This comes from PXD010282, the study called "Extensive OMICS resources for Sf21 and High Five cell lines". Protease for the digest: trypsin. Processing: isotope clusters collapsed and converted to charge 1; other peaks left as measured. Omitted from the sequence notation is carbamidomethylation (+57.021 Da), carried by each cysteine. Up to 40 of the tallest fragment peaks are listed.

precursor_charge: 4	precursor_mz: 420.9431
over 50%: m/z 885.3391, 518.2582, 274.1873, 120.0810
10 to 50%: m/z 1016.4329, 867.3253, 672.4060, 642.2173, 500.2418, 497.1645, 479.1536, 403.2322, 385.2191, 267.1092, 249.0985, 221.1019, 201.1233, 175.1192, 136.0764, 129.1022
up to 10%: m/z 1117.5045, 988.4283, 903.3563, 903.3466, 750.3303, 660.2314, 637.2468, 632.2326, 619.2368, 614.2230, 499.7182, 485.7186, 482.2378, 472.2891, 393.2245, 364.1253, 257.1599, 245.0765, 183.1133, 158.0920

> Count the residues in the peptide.
Residues: 13.

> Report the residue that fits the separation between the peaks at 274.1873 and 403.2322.
The spacing of 129.0449 matches glutamate (E), whose residue mass is 129.0426.

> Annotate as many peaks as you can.
175.12 y1, 274.19 y2, 403.23 y3, 518.26 y4, 267.11 b2, 497.16 b4, 660.23 b5, 903.35 b7, 1016.43 b8, 158.09 y1-NH3, 257.16 y2-NH3, 385.22 y3-H2O, 500.24 y4-H2O, 249.10 b2-H2O, 364.13 b3-H2O, 479.15 b4-H2O, 642.22 b5-H2O, 885.34 b7-H2O, 499.72 b8-H2O++, 632.23 a5, 245.08 int(DE), 120.08 imm F, 136.08 imm Y

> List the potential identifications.
#1 EHDDYKDLFDEVR	99%

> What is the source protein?
H/ACA ribonucleoprotein complex subunit 2-like protein (LOC113498906, A0A7E5W3Q7, Trichoplusia ni), residues 134 to 146.

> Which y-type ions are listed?
y1, y2, y3 and y4.

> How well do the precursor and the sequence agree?
With a calculated m/z of 420.9430, the error comes to +0.3 ppm.